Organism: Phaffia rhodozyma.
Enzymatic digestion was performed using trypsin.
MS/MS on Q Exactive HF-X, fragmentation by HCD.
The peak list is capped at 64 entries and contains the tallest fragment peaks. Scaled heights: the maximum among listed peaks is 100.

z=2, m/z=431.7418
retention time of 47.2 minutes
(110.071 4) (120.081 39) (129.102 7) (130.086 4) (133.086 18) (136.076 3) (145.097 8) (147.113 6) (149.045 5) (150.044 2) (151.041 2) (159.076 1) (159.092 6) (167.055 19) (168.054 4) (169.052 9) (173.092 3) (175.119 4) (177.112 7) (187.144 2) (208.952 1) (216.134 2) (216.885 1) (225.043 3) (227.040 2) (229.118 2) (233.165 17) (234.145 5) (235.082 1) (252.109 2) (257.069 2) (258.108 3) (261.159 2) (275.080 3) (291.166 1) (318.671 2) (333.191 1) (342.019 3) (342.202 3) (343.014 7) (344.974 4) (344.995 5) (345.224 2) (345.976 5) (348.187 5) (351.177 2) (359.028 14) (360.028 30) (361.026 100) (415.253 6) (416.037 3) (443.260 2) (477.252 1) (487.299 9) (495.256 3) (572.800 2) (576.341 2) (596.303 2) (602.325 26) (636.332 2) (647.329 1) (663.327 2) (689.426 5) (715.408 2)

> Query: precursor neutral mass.
861.469 Da, obtained as 2 × (m/z − 1.00728).

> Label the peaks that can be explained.
imm(F)	120.081
y6	602.325
a2	233.165
y5	487.299
a3	348.187
y1	175.119
internal DAA	258.108
y7	715.408
b2	261.159
y3	345.224

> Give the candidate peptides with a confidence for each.
* FIDAAIGR (0.95)

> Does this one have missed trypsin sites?
No.

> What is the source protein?
Glutamine synthetase (A0A0F7SH52), residues 272 to 279.

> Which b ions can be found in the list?
b2.

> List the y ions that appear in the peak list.
y1, y3, y5, y6 and y7.